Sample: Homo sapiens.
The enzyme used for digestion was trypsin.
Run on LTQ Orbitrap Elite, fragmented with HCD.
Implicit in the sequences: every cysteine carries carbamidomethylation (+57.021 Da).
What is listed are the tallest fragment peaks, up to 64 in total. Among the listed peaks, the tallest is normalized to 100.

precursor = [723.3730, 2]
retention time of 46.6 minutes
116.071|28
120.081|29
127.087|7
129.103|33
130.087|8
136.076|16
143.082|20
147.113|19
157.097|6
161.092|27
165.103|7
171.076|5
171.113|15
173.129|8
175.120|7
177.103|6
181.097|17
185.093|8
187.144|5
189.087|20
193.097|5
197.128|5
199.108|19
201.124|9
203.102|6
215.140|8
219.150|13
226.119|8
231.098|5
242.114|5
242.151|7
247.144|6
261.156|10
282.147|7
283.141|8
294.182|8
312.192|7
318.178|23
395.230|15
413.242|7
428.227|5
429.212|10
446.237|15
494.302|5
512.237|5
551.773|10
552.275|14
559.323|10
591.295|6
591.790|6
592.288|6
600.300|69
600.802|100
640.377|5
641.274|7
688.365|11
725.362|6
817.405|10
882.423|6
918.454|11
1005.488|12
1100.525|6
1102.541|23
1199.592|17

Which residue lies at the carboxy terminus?
K, that is, lysine.

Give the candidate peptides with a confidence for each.
VFPPSTEELQGNK (confident, 99%)

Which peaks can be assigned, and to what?
600.80 y11^2 13C; 600.30 y11^2; 129.10 y1-18; 120.08 imm. F; 318.18 y3; 1102.54 y10; 147.11 y1; 1199.59 y11; 446.24 y4; 552.28 y10^2 13C; 219.15 a2; 1005.49 y9; 918.45 y8; 688.37 y6; 551.77 y10^2; 261.16 y2; 559.32 y5; 429.21 y4-17; 817.41 y7; 130.09 y1-17; 282.15 internal PPS; 592.29 y11-17^2 13C; 591.79 y11-17^2; 591.30 y11-18^2; 247.14 b2; 428.23 y4-18; 512.24 internal PPSTE

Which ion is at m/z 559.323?
The peak at m/z 559.323 is y5: the last 5 residues (LQGNK), charge 1+.

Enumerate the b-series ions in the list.
b2.

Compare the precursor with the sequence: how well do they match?
Referenced to the computed m/z of 723.3672, the error is +8.0 ppm.

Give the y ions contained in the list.
y1, y2, y3, y4, y5, y6, y7, y8, y9, y10 and y11.